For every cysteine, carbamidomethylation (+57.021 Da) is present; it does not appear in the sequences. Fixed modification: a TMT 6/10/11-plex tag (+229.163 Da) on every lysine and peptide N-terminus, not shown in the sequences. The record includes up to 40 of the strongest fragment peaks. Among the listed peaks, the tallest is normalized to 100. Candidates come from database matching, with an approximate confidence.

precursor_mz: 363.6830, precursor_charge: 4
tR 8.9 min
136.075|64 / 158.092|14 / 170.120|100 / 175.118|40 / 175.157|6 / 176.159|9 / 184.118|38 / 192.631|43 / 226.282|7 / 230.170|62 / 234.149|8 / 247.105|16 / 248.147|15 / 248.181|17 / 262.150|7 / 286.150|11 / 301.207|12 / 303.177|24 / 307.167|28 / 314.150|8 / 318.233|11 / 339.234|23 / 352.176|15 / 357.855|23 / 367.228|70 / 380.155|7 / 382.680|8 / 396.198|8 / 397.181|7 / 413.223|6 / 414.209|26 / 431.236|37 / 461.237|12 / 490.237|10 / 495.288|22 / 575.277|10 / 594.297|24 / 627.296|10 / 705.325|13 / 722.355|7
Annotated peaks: 175.118 [y1]; 262.150 [y2]; 490.237 [y4]; 627.296 [y5]; 314.150 [y5++]; 382.680 [y6++]; 301.207 [b1]; 461.237 [b2]; 575.277 [b3]; 158.092 [y1-NH3]; 230.170 [cleaved tag]
Possible identities:
1. ACNIHHNNSR: 99%
PTMs: only the fixed ones; Share of listed intensity explained: 22%; Cleavages seen: 8 of 9; Observed mass: 1450.703 Da; Residues whose order the peaks leave open: none

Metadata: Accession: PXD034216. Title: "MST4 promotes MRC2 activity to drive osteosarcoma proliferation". The sample was obtained from Homo sapiens. Sample conditions: strain: SaOS-2; material: osteosarcoma cells; tmt mix: MST4 overexpression and empty vector control, three replicates each. Digestion of the proteins employed trypsin. MS/MS on Orbitrap Fusion, fragmentation by HCD.